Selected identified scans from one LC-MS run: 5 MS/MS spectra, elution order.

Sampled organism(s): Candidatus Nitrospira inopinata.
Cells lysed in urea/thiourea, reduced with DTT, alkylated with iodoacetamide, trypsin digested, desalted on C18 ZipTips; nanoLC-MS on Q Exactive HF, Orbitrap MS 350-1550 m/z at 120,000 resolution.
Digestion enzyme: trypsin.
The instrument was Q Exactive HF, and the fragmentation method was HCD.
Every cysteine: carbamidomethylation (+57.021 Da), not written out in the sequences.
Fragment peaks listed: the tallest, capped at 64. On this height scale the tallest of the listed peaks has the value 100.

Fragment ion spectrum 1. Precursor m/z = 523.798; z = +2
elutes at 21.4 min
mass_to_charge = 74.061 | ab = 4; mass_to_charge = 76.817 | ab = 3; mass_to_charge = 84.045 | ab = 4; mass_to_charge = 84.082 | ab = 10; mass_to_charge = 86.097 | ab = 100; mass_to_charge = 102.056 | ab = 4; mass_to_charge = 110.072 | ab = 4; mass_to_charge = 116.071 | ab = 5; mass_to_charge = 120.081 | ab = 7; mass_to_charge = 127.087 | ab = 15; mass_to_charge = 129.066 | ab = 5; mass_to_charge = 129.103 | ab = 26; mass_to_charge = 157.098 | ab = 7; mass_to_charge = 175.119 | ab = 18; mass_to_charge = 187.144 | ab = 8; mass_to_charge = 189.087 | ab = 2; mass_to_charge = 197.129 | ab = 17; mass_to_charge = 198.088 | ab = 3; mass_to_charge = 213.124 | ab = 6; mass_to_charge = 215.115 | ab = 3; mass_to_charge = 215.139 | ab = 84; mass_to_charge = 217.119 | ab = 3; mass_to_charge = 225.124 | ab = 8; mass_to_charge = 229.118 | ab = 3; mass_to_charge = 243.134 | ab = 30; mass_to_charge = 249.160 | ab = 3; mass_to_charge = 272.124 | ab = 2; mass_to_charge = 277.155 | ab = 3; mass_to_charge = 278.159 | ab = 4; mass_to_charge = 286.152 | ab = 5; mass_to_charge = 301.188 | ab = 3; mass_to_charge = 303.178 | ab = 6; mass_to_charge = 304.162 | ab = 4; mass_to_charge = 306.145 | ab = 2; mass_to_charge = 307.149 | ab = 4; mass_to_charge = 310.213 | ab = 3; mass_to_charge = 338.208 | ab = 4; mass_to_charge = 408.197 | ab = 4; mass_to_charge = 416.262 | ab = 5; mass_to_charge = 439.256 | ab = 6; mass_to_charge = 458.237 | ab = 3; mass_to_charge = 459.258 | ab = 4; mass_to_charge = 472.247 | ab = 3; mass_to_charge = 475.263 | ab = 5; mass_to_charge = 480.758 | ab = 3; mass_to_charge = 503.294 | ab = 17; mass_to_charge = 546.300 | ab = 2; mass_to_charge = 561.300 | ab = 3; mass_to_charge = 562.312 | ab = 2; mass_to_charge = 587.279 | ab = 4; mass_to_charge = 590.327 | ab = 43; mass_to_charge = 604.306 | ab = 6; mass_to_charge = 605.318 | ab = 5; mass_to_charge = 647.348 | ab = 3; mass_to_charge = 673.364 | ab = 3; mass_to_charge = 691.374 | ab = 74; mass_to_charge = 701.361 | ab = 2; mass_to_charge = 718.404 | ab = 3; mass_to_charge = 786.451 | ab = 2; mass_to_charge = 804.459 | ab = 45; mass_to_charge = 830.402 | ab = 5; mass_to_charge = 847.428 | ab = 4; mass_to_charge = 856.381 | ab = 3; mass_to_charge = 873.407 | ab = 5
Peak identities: 175.119 [y1], 303.178 [y2], 416.262 [y3], 503.294 [y4], 590.327 [y5], 691.374 [y6], 804.459 [y7], 243.134 [b2], 286.152 [y2-17], 673.364 [y6-18], 786.451 [y7-18], 225.124 [b2-18], 338.208 [b3-18], 439.256 [b4-18], 102.056 [a1], 215.139 [a2], 189.087 [TS internal], 74.061 [immonium T], 84.045 [immonium E-18], 86.097 [immonium L/I]
Assignment: EIITSSIQR (99%)
PTMs: none
Explained intensity: 68%
Species: Candidatus Nitrospira

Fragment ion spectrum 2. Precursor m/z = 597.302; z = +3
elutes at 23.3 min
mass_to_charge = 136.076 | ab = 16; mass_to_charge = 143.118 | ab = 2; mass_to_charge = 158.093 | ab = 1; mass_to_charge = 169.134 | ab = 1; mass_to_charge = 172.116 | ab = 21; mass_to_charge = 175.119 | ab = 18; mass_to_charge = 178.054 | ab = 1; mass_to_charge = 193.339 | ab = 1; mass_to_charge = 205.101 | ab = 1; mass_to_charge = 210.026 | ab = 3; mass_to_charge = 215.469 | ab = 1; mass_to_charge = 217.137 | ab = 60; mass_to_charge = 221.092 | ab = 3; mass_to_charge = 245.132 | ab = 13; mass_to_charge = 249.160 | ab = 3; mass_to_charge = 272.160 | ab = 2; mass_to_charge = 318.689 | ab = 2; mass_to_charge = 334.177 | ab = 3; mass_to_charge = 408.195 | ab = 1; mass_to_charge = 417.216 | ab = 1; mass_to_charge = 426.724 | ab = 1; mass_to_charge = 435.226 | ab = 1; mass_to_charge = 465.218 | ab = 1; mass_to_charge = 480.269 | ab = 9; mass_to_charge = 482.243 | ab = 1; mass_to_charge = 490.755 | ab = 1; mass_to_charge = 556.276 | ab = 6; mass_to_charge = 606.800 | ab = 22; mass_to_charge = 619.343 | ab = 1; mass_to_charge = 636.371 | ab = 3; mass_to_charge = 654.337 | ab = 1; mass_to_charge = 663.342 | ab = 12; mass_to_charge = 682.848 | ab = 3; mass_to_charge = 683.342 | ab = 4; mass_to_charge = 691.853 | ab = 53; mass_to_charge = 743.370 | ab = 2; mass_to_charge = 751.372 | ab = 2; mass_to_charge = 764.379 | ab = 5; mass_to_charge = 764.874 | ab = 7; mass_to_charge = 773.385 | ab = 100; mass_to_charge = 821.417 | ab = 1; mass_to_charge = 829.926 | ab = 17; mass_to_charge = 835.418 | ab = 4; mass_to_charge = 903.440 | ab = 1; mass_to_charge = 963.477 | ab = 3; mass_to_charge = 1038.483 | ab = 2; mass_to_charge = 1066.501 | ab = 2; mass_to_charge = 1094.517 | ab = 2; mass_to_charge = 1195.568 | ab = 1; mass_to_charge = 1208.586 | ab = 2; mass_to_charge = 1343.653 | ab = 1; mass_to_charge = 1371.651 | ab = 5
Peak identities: 175.119 [y1], 480.269 [y4], 636.371 [y5], 318.689 [y5^2], 426.724 [y7^2], 490.755 [y8^2], 556.276 [y9^2], 606.800 [y10^2], 663.342 [y11^2], 691.853 [y12^2], 773.385 [y13^2], 829.926 [y14^2], 245.132 [b2], 408.195 [b3], 465.218 [b4], 158.093 [y1-17], 619.343 [y5-17], 835.418 [y7-17], 963.477 [y8-17], 482.243 [y8-17^2], 1094.517 [y9-17], 1195.568 [y10-17], 654.337 [y11-18^2], 682.848 [y12-18^2], 683.342 [y12-17^2], 764.379 [y13-18^2], 764.874 [y13-17^2], 821.417 [y14-17^2], 217.137 [a2], 221.092 [YG internal], 272.160 [GLT internal], 334.177 [LYG internal], 435.226 [YGLT internal], 136.076 [immonium Y]
Assignment: MLYGLTMQSERPAHR (99%)
PTMs: none
Explained intensity: 88%
Species: Candidatus Nitrospira

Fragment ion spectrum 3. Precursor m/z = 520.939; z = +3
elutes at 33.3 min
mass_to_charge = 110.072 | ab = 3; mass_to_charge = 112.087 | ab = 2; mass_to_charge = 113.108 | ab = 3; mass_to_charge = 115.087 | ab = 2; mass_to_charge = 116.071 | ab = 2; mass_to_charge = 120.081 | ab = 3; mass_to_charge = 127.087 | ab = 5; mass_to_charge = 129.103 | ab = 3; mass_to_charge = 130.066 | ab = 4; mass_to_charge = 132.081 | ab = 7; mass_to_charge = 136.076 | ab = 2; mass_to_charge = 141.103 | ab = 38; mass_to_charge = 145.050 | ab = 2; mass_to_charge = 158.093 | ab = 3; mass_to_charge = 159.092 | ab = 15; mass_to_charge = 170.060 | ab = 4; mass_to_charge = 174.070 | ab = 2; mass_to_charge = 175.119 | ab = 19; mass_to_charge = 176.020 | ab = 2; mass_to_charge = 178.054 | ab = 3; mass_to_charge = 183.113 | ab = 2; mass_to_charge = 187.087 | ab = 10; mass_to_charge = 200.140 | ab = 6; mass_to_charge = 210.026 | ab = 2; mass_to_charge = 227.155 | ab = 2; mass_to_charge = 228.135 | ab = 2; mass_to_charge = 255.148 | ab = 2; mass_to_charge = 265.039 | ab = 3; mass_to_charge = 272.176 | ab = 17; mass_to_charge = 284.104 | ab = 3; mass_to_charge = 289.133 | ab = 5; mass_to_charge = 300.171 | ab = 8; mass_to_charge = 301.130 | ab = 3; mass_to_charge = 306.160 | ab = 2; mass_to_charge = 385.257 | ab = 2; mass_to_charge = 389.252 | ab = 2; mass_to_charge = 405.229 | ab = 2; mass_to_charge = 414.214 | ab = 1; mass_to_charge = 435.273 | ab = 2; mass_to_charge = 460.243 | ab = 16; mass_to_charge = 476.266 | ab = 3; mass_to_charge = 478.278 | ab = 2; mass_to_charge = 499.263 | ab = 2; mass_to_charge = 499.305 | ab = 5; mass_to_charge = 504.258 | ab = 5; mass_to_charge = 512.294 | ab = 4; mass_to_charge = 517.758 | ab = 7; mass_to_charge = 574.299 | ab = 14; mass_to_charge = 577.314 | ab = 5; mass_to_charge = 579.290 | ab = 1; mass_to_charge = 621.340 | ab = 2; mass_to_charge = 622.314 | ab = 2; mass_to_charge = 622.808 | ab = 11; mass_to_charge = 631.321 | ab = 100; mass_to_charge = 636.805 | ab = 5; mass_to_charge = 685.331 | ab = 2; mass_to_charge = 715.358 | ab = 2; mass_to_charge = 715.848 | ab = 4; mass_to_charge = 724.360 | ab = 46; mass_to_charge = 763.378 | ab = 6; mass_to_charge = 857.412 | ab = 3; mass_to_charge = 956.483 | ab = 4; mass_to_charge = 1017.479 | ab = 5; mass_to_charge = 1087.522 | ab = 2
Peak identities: 175.119 [y1], 306.160 [y2], 405.229 [y3], 476.266 [y4], 577.314 [y5], 763.378 [y7], 460.243 [y8^2], 517.758 [y9^2], 574.299 [y10^2], 631.321 [y11^2], 724.360 [y12^2], 300.171 [b2], 414.214 [b3], 158.093 [y1-17], 289.133 [y2-17], 1017.479 [y9-17], 622.314 [y11-18^2], 622.808 [y11-17^2], 715.358 [y12-18^2], 715.848 [y12-17^2], 685.331 [b12-17^2], 272.176 [a2], 200.140 [NI-28 internal], 228.135 [NI internal], 301.130 [WN internal], 499.263 [NIDR internal], 112.087 [immonium R-17], 159.092 [immonium W]
Assignment: LWNIDRGETAVMR (99%)
PTMs: none
Explained intensity: 68%
Species: Candidatus Nitrospira

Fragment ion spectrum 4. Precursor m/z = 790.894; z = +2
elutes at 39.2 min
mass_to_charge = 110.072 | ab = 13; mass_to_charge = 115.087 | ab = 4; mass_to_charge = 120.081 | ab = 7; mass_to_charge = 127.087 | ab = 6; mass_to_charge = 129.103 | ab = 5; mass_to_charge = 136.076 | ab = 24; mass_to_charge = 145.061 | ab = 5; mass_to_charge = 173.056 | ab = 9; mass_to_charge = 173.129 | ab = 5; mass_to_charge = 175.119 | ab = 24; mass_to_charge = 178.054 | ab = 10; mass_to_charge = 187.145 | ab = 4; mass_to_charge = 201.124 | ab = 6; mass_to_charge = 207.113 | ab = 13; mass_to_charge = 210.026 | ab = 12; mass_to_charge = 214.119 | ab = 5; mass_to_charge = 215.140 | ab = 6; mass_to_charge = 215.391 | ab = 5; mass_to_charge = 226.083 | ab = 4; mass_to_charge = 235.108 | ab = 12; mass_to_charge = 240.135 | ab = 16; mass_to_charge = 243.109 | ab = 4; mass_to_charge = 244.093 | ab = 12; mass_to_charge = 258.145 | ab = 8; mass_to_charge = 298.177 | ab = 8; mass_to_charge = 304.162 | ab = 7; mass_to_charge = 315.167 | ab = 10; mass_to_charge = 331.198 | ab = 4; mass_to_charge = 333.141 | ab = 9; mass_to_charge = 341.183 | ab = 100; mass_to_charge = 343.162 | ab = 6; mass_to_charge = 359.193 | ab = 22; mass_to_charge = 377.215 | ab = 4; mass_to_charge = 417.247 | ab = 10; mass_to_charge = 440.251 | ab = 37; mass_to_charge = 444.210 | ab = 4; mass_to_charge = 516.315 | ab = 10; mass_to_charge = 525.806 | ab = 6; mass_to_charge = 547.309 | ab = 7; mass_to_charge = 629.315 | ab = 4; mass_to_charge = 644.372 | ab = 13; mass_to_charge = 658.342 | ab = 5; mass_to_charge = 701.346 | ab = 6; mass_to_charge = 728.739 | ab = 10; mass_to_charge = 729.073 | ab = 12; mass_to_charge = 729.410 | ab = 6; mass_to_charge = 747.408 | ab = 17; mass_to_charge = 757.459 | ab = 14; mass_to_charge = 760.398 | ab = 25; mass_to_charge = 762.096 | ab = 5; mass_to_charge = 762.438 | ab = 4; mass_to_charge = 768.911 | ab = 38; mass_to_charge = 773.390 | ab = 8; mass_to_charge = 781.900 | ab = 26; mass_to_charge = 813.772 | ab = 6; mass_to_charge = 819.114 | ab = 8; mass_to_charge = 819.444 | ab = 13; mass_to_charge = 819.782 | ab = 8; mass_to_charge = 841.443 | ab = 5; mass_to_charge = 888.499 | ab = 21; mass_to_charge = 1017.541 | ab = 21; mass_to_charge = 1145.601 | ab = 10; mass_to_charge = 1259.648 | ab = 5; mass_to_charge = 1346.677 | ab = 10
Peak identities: 175.119 [y1], 304.162 [y2], 417.247 [y3], 516.315 [y4], 644.372 [y5], 757.459 [y6], 888.499 [y7], 1017.541 [y8], 1145.601 [y9], 1259.648 [y10], 1346.677 [y11], 235.108 [b2], 207.113 [a2], 136.076 [immonium Y]
Assignment: YASNQEMLQVIER (99%)
PTMs: none
Explained intensity: 26%
Species: Candidatus Nitrospira

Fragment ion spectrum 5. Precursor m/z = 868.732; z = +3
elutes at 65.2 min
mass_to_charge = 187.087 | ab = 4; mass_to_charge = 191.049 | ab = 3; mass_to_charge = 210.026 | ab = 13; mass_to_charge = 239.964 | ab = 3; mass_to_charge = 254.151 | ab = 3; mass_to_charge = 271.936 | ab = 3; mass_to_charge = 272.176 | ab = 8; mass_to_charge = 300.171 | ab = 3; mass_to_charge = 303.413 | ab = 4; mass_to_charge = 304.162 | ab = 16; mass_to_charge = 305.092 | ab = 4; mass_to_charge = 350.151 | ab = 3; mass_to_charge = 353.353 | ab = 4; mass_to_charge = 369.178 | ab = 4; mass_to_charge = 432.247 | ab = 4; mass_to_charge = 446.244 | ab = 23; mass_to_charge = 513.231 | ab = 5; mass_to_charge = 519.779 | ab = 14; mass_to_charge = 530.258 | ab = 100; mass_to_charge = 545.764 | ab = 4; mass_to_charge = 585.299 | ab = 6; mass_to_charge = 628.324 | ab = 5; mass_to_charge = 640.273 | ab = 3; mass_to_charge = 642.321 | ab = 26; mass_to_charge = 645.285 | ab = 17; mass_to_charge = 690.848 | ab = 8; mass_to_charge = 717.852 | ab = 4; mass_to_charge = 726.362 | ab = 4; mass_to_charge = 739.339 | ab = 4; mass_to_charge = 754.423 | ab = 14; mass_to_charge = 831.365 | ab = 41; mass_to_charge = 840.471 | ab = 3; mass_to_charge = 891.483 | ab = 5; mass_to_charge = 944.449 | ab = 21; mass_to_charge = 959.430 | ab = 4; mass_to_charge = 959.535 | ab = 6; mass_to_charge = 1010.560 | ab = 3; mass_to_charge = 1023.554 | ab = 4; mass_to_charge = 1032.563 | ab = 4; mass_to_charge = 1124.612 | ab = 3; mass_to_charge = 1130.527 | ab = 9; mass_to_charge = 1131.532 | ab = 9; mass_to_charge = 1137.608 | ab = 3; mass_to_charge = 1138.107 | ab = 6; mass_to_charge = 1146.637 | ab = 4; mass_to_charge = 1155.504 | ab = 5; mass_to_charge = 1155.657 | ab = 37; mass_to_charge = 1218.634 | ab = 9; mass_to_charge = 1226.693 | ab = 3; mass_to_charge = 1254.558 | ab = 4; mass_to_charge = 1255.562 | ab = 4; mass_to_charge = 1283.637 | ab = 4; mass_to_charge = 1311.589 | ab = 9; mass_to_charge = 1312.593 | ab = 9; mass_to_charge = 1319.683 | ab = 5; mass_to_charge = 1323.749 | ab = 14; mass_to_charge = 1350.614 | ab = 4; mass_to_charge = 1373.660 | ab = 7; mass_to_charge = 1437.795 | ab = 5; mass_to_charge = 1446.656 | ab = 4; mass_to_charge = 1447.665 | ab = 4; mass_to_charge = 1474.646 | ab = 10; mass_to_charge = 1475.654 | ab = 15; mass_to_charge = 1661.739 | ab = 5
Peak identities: 304.162 [y2], 530.258 [y4], 645.285 [y5], 831.365 [y6], 944.449 [y7], 1130.527 [y8], 1350.614 [y10], 1155.504 [b10], 1254.558 [b11], 1311.589 [b12], 1474.646 [b13], 513.231 [y4-17], 1446.656 [a13], 272.176 [WL-28 internal], 300.171 [WL internal], 350.151 [YW internal], 640.273 [PFHEE internal], 739.339 [PFHEEV internal], 1131.532 [y8 13C], 1255.562 [b11 13C], 1312.593 [b12 13C], 1447.665 [a13 13C], 1475.654 [b13 13C]
Assignment: IGETDPFHEEVGYWLWDPEER (90%)
PTMs: none
Explained intensity: 51%
Species: Candidatus Nitrospira